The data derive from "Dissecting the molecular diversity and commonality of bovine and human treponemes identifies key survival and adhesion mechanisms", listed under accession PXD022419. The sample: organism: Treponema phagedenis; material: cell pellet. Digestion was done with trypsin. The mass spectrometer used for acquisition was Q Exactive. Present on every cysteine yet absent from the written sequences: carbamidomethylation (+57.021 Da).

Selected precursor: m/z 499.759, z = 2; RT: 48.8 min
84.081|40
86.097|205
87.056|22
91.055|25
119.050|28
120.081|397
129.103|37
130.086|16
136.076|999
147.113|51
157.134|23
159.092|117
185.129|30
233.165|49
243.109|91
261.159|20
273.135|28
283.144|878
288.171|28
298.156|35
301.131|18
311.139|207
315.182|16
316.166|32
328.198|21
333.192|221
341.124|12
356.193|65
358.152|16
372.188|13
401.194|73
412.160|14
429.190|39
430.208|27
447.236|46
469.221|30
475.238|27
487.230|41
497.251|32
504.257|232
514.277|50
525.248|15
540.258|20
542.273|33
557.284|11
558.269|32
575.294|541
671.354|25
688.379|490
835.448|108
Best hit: YFIAGNWK
Estimated probability: 0.99
Lower-ranked matches: none
Calculated mass: 997.5022 Da; Backbone bonds with an ion: 7 of 7; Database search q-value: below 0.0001
Peak labels:
147.113  y1
333.192  y2
447.236  y3
504.257  y4
575.294  y5
688.379  y6
835.448  y7
311.139  b2
129.103  y1-H2O
130.086  y1-NH3
315.182  y2-H2O
316.166  y2-NH3
430.208  y3-NH3
487.230  y4-NH3
558.269  y5-NH3
671.354  y6-NH3
283.144  a2
157.134  IA-CO internal
185.129  IA internal
233.165  FI-CO internal
243.109  AGN internal
261.159  FI internal
273.135  NW-CO internal
301.131  NW internal
356.193  IAGN internal
358.152  GNW internal
429.190  AGNW internal
84.081  Imm-K-NH3
86.097  Imm-L/I
87.056  Imm-N
120.081  Imm-F
136.076  Imm-Y
159.092  Imm-W